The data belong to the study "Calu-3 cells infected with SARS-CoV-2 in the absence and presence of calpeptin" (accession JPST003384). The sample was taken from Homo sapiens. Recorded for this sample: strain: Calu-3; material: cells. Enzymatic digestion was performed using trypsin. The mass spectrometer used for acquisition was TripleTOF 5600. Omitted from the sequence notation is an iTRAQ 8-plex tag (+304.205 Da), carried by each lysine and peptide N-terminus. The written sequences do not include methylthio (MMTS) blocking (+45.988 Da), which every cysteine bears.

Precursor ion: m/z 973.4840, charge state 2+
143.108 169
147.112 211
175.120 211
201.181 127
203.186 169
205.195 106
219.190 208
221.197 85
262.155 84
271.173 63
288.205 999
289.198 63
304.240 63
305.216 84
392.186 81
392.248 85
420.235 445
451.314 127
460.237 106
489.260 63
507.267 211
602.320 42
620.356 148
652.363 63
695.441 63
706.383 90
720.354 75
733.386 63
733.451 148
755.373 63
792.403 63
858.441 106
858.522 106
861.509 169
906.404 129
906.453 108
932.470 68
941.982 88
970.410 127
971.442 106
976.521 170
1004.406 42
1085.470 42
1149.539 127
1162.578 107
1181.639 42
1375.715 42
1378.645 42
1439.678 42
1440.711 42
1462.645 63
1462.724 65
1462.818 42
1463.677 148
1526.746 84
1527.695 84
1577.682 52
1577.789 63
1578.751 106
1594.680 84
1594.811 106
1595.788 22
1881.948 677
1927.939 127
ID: DSLLQDGEFSM[Oxidation]DLR 90%
Precursor error: +6.6 ppm
Share of listed intensity explained: 39%
Cleavages seen: 9 of 13
Protein: Profilin-1 (PFN1, P07737)
Residues: 76-89
Species: Homo sapiens
Stretches of unproven order: G7-E8, F9-D12
Ion assignments: 175.120 [y1] | 288.205 [y2] | 1085.470 [y9] | 1439.678 [y12] | 720.354 [y12++] | 420.235 [b1] | 507.267 [b2] | 620.356 [b3] | 733.451 [b4] | 861.509 [b5] | 976.521 [b6] | 1162.578 [b8] | 271.173 [y2-NH3] | 1462.724 [y13-CH4SO] | 489.260 [b2-H2O] | 392.248 [a1] | 305.216 [cleaved tag]